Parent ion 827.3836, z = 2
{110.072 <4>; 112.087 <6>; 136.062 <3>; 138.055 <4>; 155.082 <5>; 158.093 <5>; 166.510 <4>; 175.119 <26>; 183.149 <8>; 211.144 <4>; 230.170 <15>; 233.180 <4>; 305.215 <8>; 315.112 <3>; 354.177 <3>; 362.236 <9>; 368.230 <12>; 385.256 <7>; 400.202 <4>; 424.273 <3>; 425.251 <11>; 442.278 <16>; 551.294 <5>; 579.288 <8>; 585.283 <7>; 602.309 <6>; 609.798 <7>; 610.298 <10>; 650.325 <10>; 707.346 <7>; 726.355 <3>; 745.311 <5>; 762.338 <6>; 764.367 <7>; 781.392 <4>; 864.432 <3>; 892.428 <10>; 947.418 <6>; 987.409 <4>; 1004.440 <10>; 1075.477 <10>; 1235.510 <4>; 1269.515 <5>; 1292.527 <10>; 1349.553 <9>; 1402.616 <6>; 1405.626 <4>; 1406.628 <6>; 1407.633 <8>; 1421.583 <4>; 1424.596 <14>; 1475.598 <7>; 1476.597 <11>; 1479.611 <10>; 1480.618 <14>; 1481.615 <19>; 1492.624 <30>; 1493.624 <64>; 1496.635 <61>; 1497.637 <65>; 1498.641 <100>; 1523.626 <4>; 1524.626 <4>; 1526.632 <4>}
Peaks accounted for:
* 112.087 = imm. R-17
* 158.093 = y1-17
* 175.119 = y1
* 305.215 = whole tag
* 315.112 = int C[Carbamidomethyl]GP
* 362.236 = b1
* 368.230 = y3-17
* 385.256 = y3
* 425.251 = y4-17
* 442.278 = y4
* 551.294 = a3
* 579.288 = b3
* 585.283 = y5-17
* 602.309 = y5
* 650.325 = b4
* 707.346 = b5
* 745.311 = y6-17
* 762.338 = y6
* 764.367 = b6
* 864.432 = a7
* 892.428 = b7
* 947.418 = y8
* 987.409 = y9-17
* 1004.440 = y9
* 1075.477 = y10
* 1235.510 = y11
* 1269.515 = b10
* 1292.527 = y12
Leading candidate: [TMTpro]-GGC[Carbamidomethyl]AGGQC[Carbamidomethyl]C[Carbamidomethyl]GPLR (prob. 99%)
Mods: a TMTpro tag on the N-terminus, carbamidomethylation on C3, carbamidomethylation on C8 and carbamidomethylation on C9; Elemental formula: C58[13C]7H109N21[15N]2O21S3; Error: +1.2 ppm; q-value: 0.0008; Precursor neutral mass: 1652.753 Da; Order not shown by the fragments: P11-L12

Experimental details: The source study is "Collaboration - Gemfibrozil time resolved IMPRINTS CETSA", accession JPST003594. Sample from Homo sapiens. Sample conditions: strain: PC3; fraction: 5. enzyme=trypsin. Acquired on Q Exactive with HCD.